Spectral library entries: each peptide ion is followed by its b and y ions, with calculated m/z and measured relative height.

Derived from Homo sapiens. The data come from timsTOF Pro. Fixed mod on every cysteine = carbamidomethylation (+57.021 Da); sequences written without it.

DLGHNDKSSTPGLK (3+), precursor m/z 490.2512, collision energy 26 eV
260.197 74 y2
390.685 76 b7++
409.243 55 y8++
414.271 90 y4
466.756 70 y9++
477.717 50 b9++
515.319 36 y5
523.777 55 y10++
537.242 88 b5
592.307 59 y11++
602.351 38 y6
605.278 66 b12++
620.818 100 y12++
652.269 47 b6
677.360 58 y13++
689.383 44 y7
780.363 25 b7
817.478 14 y8
1046.548 57 y10
1055.475 22 b10

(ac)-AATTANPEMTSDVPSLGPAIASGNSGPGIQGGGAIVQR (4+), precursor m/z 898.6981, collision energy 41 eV
303.178 76 y2
402.246 100 y3
458.225 93 b5
757.432 86 y8
885.490 57 y9
1131.104 87 y25++

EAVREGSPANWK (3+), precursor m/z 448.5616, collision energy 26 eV
300.155 31 b3
308.166 79 y5++
333.192 34 y2
413.706 45 b8++
447.235 100 y3
449.225 44 b9++
456.257 24 b4
518.272 34 y4
522.765 11 y9++
572.299 44 y10++
599.286 4 b11++
607.817 12 y11++
615.325 67 y5
642.321 22 b6
702.357 23 y6
729.353 24 b7
759.378 22 y7
826.405 30 b8
888.421 4 y8

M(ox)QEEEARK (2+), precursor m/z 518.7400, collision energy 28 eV
405.144 25 b3
503.294 42 y4
534.186 36 b4
632.336 100 y5
761.379 69 y6
889.437 15 y7

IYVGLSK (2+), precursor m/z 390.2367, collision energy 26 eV
234.145 18 y2
277.155 10 b2
347.229 19 y3
404.250 28 y4
433.245 3 b4
503.319 100 y5
666.382 39 y6

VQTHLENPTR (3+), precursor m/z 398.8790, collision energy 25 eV
365.198 100 y6++
373.219 98 y3
433.728 66 y7++
466.241 8 b4
484.251 35 y8++
487.262 68 y4
548.281 59 y9++
579.325 45 b5
616.305 40 y5
708.367 44 b6
729.389 41 y6
866.448 65 y7

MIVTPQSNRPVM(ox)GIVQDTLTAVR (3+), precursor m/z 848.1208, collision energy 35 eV
245.132 50 b2
274.187 43 y2
344.200 33 b3
345.224 63 y3
445.248 53 b4
446.272 43 y4
452.248 63 y8++
501.783 50 y9++
542.301 38 b5
559.356 100 y5
660.404 19 y6
670.359 20 b6
714.360 33 b13++
757.391 16 b7
758.414 30 y14++
775.431 27 y7
820.437 40 b15++
903.489 16 y8
937.002 48 y17++
992.503 45 b18++
1001.031 31 y18++
1002.558 35 y9
1049.557 55 y19++
1100.081 36 y20++
1115.642 16 y10
1149.615 52 y21++

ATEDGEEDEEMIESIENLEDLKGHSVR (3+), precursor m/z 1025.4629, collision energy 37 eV
398.743 88 y7++
417.162 37 b4
474.183 46 b5
555.300 58 y5
577.320 84 y10++
603.226 84 b6
634.341 58 y11++
683.395 20 y6
698.863 60 y12++
732.268 31 b7
755.405 55 y13++
796.479 24 y7
798.921 62 y14++
847.295 51 b8
863.442 93 y15++
985.504 41 y17++
1050.026 44 y18++
1105.380 56 b10
1114.547 50 y19++
1172.060 28 y20++
1236.421 75 b11
1236.582 100 y21++
1267.675 48 y11
1301.103 62 y22++
1387.127 55 y24++

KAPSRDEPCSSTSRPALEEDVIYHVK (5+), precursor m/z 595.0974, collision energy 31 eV
379.732 53 y6++
383.240 64 y3
392.701 66 b7++
546.303 100 y4
608.275 58 b11++
659.388 30 y5
758.456 13 y6
784.395 23 b7
873.483 41 y7
920.952 61 b17++
985.473 68 b18++
1002.525 36 y8
1041.478 55 b9
1107.508 12 b20++

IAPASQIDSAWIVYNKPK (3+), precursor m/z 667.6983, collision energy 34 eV
244.166 45 y2
282.181 98 b3
353.218 30 b4
372.261 38 y3
374.721 72 y6++
431.263 86 y7++
440.250 48 b5
486.303 50 y4
524.303 100 y8++
649.367 68 y5
717.393 65 y12++
748.435 77 y6
781.422 55 y13++
824.938 57 y14++
860.457 76 y15++
861.519 67 y7
908.983 88 y16++
944.502 71 y17++
954.489 44 b10
1047.599 60 y8
1118.636 55 y9
1205.668 53 y10
1320.695 46 y11
1433.779 22 y12

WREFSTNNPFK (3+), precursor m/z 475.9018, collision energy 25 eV
294.181 47 y2
343.188 41 b2
360.687 69 y6++
391.234 100 y3
472.230 71 b3
505.277 40 y4
619.299 46 b4
619.320 27 y5
620.309 49 y10++
706.331 60 b5
720.367 36 y6
807.378 34 b6
807.400 47 y7
921.421 20 b7
1035.464 27 b8

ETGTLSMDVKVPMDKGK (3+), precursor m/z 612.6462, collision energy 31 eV
288.119 51 b3
389.167 60 b4
447.256 80 y4
502.251 7 b5
578.297 27 y5
589.283 100 b6
675.349 53 y6
724.386 75 y13++
774.910 90 y14++
803.421 44 y15++

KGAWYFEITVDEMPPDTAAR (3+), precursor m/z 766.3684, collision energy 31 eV
246.156 31 y2
315.664 31 y6++
364.190 88 y7++
377.190 27 b6++
418.241 26 y4
429.711 49 y8++
443.240 17 b4
494.232 33 y9++
498.253 25 b8++
533.268 35 y5
548.777 35 b9++
598.311 39 b10++
601.280 17 y11++
606.303 39 b5
630.321 34 y6
655.824 31 b11++
720.346 46 b12++
727.373 100 y7
753.372 33 b6
846.401 4 y15++
858.414 22 y8
882.414 19 b7
987.456 24 y9
995.499 22 b8
1096.546 28 b9
1195.615 10 b10
1310.642 9 b11
1439.684 21 b12